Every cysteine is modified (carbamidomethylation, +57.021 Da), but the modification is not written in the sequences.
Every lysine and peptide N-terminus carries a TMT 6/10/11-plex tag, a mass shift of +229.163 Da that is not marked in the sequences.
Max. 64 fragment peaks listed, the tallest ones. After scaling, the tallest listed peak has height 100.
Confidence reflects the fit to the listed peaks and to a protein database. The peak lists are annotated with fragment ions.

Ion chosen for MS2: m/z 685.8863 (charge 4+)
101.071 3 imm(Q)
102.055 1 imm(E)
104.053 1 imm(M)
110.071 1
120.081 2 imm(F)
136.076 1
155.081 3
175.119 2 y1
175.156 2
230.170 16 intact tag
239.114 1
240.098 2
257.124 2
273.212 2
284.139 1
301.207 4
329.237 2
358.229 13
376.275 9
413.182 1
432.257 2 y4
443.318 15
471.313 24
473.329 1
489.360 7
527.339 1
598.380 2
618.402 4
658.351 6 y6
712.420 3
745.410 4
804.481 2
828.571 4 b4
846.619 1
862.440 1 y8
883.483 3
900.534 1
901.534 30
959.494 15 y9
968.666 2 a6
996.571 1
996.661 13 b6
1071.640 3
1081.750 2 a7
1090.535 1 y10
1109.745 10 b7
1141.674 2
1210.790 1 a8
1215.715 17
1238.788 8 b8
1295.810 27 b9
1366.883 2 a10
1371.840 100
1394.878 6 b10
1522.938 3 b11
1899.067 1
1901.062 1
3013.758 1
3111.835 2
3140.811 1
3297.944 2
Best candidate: KLGAPALEGVQQMPGFPEGSLR
Match confidence: 99%
Also possible: none in contention
Mods: only the fixed ones; Theoretical neutral mass: 2739.5148 Da; Mass error: +0.5 ppm; Intensity explained: 32%; Bond coverage: 13 of 21; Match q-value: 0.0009; Protein: Protein mab-21-like 4 (MAB21L4, Q08AI8); Position in protein: 208-229; Protein's organism: Homo sapiens; Observed mass: 2739.516 Da; Residues the ladder does not order: K1-A4, P5-A6, G15-F16, P17-E18, G19-L21

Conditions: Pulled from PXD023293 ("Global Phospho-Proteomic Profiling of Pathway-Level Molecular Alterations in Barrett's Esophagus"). Species of origin: Homo sapiens. enzyme=trypsin. Source instrument: Q Exactive HF-X. Fragment m/z values are singly charged equivalents where a charge could be assigned, and as recorded otherwise.